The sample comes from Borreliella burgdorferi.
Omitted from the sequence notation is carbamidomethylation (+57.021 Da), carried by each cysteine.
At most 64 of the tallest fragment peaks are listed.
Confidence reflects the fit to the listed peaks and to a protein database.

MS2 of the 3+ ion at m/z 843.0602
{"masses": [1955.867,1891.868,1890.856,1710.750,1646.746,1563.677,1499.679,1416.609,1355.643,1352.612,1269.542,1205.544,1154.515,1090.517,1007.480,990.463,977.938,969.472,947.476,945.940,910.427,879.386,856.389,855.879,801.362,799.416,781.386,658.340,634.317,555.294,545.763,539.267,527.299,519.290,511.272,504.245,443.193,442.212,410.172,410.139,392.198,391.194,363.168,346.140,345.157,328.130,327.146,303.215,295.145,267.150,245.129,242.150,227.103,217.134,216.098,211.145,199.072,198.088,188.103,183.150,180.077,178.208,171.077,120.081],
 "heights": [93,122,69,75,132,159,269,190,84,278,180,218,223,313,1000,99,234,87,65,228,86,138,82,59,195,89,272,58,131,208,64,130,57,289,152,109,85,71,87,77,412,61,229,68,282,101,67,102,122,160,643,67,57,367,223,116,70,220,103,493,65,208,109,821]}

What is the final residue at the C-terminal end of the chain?
Lysine (K).

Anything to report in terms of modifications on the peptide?
Yes, the peptide has oxidation on M12.

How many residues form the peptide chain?
20 residues.

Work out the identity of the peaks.
303.215: y2 +RK, 519.290: y4 +SE, 634.317: y5 +D, 781.386: y6 +F, 391.194: y6++, 910.427: y7 +E, 1007.480: y8 +P, 504.245: y8++, 1154.515: y9 +M(ox), 1269.542: y10 +D, 1416.609: y11 +F, 1563.677: y12 +F, 1710.750: y13 +F, 855.879: y13++, 977.938: y15++ +PF, 216.098: b2 +QS, 363.168: b3 +F, 990.463: y8-NH3, 1090.517: y9-CH4SO, 1205.544: y10-CH4SO, 1352.612: y11-CH4SO, 1499.679: y12-CH4SO, 1646.746: y13-CH4SO, 1890.856: y15-CH4SO, 945.940: y15-CH4SO++, 198.088: b2-H2O, 199.072: b2-NH3, 345.157: b3-H2O, 346.140: b3-NH3, 442.212: b4-H2O, 443.193: b4-NH3, 555.294: b5-H2O, 799.416: b7-H2O, 947.476: b8-NH3, 1355.643: b11-H2O, 188.103: a2, 183.150: int. PI-CO, 211.145: int. PI, 217.134: int. FP-CO, 227.103: int. PE, 245.129: int. FP, 267.150: int. FF-CO, 295.145: int. FF, 392.198: int. PFF, 410.139: int. FDM(ox), 410.172: int. FFD, 539.267: int. PFFF, 801.362: int. PFFFFD, 120.081: immonium F, 856.389: y13++ M+1, 1891.868: y15-CH4SO M+1

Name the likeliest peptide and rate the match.
QSFPIPFFFFDM(ox)PEFDSERK
Estimated probability: 99%

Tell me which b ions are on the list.
b2 and b3.

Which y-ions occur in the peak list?
y2, y4, y5, y6, y7, y8, y9, y10, y11, y12, y13 and y15.

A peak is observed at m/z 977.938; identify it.
It is y15++ at m/z 977.938: the last 15 residues (PFFFFDMPEFDSERK), charge 2+.